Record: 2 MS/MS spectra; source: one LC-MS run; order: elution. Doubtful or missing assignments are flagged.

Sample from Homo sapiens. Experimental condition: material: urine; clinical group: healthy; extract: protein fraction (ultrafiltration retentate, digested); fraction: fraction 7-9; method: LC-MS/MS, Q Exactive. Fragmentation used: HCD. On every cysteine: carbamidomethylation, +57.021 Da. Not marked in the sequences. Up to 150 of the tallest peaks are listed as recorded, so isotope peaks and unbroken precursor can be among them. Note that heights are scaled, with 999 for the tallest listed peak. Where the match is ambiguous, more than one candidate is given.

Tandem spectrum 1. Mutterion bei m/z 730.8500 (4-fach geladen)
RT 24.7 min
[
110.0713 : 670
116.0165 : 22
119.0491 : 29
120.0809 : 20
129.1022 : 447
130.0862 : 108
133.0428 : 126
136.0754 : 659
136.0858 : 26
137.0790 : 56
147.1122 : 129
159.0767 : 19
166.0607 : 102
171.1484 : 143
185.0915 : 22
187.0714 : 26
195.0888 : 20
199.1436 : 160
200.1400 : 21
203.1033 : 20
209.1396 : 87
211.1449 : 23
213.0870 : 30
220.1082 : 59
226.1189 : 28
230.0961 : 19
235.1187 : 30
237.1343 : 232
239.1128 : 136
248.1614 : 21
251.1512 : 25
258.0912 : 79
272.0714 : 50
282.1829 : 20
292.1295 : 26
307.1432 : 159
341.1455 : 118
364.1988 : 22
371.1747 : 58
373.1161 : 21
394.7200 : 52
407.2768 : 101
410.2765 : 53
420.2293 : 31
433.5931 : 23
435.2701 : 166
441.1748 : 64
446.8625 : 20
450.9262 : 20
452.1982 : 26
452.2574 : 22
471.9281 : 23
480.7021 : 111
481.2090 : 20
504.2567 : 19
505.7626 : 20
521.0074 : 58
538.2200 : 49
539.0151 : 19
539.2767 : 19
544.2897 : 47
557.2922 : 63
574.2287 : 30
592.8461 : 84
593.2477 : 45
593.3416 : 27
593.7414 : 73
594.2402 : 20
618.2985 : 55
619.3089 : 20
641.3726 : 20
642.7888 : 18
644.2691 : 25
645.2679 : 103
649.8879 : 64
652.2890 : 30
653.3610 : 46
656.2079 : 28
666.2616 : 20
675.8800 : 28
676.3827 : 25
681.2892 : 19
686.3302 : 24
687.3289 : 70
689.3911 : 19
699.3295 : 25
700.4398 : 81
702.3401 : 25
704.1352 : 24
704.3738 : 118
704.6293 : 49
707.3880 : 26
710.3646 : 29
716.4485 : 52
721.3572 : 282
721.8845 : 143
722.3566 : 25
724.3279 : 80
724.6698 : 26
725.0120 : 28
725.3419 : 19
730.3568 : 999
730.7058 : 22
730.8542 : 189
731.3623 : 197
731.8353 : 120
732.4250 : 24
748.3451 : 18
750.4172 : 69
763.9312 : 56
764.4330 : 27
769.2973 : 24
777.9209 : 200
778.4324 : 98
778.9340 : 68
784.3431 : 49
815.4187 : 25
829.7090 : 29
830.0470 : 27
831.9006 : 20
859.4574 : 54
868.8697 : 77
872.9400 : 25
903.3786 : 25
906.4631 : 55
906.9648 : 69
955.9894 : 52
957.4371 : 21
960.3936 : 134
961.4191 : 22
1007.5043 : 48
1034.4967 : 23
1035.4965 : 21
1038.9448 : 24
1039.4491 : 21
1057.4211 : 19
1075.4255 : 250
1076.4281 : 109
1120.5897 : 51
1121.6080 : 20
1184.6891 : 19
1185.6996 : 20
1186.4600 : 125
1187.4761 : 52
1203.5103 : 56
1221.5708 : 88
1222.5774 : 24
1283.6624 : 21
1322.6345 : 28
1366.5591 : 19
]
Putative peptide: VVVHPLAKPGADPCLYQN(+0.98)GGCEHICK
Confidence: 0.99
Calculated mass: 2919.3830 Da | Share of listed intensity explained: 54% | Bond coverage: 16 of 25 | Order not fixed by the main ion series: V3-H4, P5-A7, P9-D12, C14-L15, G20-C21
Peaks accounted for:
110.0713: imm H
129.1022: y1-H2O
130.0862: y1-NH3
133.0428: imm C(cam)
136.0754: imm Y
137.0790: imm Y iso1
147.1122: y1
159.0767: int AD-CO
171.1484: a2
185.0915: int DP-CO
187.0714: int AD
199.1436: b2
200.1400: int AK
209.1396: int VH-CO
211.1449: int PL
213.0870: int DP
226.1189: int PGA
230.0961: int PC-CO
235.1187: int HP
237.1343: int VH
251.1512: int HI
258.0912: int PC
282.1829: b8 3+
292.1295: int YQ
307.1432: y2
341.1455: int PGAD
371.1747: int PCL
373.1161: int DPC
407.2768: a4
410.2765: int PLAK
420.2293: y3
435.2701: b4
452.1982: y7 2+
480.7021: y8 2+
538.2200: y9 2+
539.2767: y4-H2O
557.2922: y4
592.8461: b12 2+
593.2477: y10-H2O 2+
593.7414: y10-NH3 2+
594.2402: y10-NH3 2+ iso1
641.3726: b13 2+
686.3302: y5
716.4485: b7
730.8542: p 4+
777.9209: b15 2+
859.4574: b16 2+
868.8697: y14 2+
903.3786: y7
960.3936: y8
1038.9448: y18 2+
1039.4491: y18 2+ iso1
1057.4211: y9-H2O
1075.4255: y9
1076.4281: y9 iso1
1184.6891: b12
1185.6996: b12 iso1
1186.4600: y10-NH3
1203.5103: y10
1366.5591: y11

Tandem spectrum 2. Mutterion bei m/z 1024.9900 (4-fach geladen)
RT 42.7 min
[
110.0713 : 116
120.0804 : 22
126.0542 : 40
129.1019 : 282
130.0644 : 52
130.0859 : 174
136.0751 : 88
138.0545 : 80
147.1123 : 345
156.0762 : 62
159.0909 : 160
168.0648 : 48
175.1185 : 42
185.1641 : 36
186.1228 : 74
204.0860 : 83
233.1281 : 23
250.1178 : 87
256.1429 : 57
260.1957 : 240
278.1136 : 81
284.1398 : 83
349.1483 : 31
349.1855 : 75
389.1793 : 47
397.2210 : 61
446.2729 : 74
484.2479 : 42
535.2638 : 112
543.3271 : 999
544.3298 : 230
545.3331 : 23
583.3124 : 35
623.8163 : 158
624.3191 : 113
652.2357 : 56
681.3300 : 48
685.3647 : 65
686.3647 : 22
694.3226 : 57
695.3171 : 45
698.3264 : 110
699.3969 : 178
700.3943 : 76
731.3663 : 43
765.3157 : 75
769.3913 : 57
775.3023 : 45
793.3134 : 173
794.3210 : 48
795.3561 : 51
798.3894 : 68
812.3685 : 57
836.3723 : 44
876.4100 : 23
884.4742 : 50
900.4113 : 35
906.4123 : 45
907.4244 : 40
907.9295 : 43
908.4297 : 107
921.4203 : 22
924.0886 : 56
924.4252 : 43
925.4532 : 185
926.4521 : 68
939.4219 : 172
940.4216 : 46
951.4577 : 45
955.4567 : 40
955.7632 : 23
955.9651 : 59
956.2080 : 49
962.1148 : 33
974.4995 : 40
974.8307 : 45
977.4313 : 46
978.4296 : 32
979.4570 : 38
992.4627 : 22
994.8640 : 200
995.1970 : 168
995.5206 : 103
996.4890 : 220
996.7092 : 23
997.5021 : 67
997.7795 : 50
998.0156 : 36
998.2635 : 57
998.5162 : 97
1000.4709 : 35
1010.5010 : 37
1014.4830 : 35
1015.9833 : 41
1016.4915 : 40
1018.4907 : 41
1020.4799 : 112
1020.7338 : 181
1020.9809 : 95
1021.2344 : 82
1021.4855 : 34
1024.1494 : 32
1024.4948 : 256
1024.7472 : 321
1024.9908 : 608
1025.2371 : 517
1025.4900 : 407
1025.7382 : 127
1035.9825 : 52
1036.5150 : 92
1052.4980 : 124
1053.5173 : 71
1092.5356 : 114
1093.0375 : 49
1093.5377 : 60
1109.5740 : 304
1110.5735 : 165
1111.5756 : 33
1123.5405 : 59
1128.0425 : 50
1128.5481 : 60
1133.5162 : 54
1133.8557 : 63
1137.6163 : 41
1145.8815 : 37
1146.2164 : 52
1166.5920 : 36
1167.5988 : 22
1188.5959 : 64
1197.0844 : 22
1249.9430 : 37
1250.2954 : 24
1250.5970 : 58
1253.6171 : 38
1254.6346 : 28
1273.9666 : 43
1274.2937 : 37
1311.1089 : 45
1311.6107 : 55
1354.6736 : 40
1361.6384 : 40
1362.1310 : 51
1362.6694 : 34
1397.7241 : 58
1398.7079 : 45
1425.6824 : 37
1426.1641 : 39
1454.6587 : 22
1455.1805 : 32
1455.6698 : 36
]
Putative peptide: NYAGQKDVQALWTNDHALAWHLSDDFREDPVAWAR as its M+1 isotope
Confidence: 0.60
Alternatives: NYAGQKDVQALWTN(+0.98)DHALAWHLSDDFREDPVAWAR (confidence 0.25)
Peaks accounted for (first sequence):
110.0713: imm H
120.0804: imm F
136.0751: imm Y
159.0909: imm W
175.1185: y1
250.1178: a2
278.1136: b2
349.1483: b3
389.1793: b7 2+
623.8163: y10 2+
624.3191: y10 2+ iso1
681.3300: y11 2+
699.3969: y6
700.3943: y6 iso1
876.4100: b8
921.4203: b16 2+
925.4532: y8-H2O
926.4521: y8-H2O iso1
955.4567: y33 4+
1000.4709: y16 2+
1020.4799: p-NH3 4+
1020.7338: p-NH3 4+ iso1
1020.9809: p-NH3 4+ iso2
1021.2344: p-NH3 4+ iso3
1035.9825: y17 2+
1092.5356: y18 2+
1093.0375: y18 2+ iso1
1093.5377: y18 2+ iso2
1128.0425: y19 2+
1128.5481: y19 2+ iso1
1133.5162: b20-NH3 2+
1188.5959: b11
1249.9430: y32 3+
1311.1089: y22 2+
1311.6107: y22 2+ iso1
1361.6384: y11
1425.6824: b25 2+
1454.6587: y24 2+